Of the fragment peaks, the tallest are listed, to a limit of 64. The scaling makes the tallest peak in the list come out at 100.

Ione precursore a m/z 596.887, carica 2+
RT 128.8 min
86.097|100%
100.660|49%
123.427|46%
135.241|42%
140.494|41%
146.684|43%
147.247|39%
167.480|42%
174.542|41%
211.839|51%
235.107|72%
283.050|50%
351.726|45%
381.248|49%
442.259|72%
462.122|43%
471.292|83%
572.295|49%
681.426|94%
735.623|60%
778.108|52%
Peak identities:
immonium L/I 86.10
y7 681.43
y5 471.29
b4-H2O 381.25
Peptide call: LTIAIPLPLGGK [60%]
Measured neutral mass: 1191.759 Da

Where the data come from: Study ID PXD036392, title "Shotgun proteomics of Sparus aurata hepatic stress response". Organism(s): Sparus aurata. The sample: material: liver; trial: net handling; time: 45 days. Protein cleavage by trypsin. Acquisition instrument: Q Exactive.